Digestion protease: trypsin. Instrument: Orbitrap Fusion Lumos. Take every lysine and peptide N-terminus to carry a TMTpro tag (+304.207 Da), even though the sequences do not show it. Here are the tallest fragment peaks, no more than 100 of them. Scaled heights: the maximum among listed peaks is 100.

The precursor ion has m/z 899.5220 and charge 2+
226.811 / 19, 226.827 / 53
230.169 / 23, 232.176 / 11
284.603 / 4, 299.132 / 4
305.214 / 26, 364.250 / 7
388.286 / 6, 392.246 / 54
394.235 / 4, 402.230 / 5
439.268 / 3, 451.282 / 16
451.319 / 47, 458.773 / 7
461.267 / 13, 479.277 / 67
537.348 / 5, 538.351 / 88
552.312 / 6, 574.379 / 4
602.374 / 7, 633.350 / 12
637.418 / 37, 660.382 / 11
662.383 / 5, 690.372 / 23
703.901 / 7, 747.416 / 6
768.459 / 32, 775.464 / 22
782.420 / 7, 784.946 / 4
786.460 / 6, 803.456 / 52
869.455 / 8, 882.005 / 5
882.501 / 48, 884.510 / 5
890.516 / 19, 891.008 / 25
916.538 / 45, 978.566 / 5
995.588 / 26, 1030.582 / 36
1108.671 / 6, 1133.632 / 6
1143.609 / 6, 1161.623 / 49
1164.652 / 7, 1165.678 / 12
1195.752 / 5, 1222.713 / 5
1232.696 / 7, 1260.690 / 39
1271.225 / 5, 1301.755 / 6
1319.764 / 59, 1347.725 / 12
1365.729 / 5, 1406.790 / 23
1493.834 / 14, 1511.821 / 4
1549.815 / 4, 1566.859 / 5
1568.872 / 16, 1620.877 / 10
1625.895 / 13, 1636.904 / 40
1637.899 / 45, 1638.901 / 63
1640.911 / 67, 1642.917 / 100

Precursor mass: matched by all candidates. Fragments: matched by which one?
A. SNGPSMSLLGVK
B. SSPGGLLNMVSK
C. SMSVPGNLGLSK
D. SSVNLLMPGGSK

B, i.e. SSPGGLLNMVSK. Compare the matched b and y ions: 5 for A, 22 for B, 7 for C and 10 for D.

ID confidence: firm
Interpreted peaks:
299.132 → int(SPGG)
305.214 → tag ion
364.250 → a1
392.246 → b1
451.282 → a2
451.319 → y1
461.267 → b2-18
479.277 → b2
538.351 → y2
552.312 → int(PGGLLN)
633.350 → b4
637.418 → y3
660.382 → y10(2+)
690.372 → b5
703.901 → y11(2+)
768.459 → y4
775.464 → a6
803.456 → b6
882.501 → y5
890.516 → parent-18(2+)
891.008 → parent-17(2+)
916.538 → b7
978.566 → y6-17
995.588 → y6
1030.582 → b8
1108.671 → y7
1133.632 → a9
1143.609 → b9-18
1161.623 → b9
1222.713 → y9
1232.696 → a10
1260.690 → b10
1301.755 → y10-18
1319.764 → y10
1347.725 → b11
1406.790 → y11